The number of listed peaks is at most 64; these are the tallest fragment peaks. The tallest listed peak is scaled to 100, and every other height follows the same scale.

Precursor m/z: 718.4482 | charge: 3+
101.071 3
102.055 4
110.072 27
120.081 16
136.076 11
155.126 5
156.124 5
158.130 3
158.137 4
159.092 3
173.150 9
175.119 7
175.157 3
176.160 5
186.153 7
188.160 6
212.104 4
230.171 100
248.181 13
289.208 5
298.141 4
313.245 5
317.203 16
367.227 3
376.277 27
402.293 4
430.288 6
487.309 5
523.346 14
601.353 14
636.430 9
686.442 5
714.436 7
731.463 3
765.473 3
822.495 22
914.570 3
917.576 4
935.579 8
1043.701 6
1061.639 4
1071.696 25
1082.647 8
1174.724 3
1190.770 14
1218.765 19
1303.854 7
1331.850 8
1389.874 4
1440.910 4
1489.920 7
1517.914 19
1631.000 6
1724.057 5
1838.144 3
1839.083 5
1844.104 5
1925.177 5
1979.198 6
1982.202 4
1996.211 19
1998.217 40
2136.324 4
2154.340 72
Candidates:
1. [TMT6plex]-SIGNIK[TMT6plex]FIGELFK[TMT6plex]: weak
2. [TMT6plex]-SLGNIK[TMT6plex]FIGELFK[TMT6plex]: weak
Mass alone cannot separate the I and L versions.
Measured neutral mass: 2152.323 Da
Assigned peaks under the best match:
m/z 102.055: immonium E
m/z 120.081: immonium F
m/z 230.171: intact tag
m/z 289.208: a1
m/z 317.203: b1
m/z 376.277: y1
m/z 402.293: a2
m/z 430.288: b2
m/z 487.309: b3
m/z 523.346: y2
m/z 601.353: b4
m/z 636.430: y3
m/z 686.442: a5
m/z 714.436: b5
m/z 765.473: y4
m/z 822.495: y5
m/z 917.576: y6-H2O
m/z 935.579: y6
m/z 1043.701: a6
m/z 1071.696: b6
m/z 1082.647: y7
m/z 1190.770: a7
m/z 1218.765: b7
m/z 1303.854: a8
m/z 1331.850: b8
m/z 1489.920: a10
m/z 1517.914: b10
m/z 1631.000: b11
m/z 1724.057: y11

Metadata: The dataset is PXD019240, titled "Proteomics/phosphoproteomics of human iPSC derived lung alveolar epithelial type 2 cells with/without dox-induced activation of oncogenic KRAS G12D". Organism of origin: Homo sapiens. Sample details: strain: iPSC line with NKX2-1 GFP and SFTPC tdTomato reporters; material: iPSC-derived alveolar epithelial type 2 cells; genotype: doxycycline-inducible KRAS G12D in AAVS1; extract: whole proteome; tmt mix: doxycycline vs vehicle. Cleavage enzyme: trypsin. The instrument in this experiment was Q Exactive HF-X. The peak lists were processed by MaxQuant, which moves fragments of known charge to their 1+ m/z.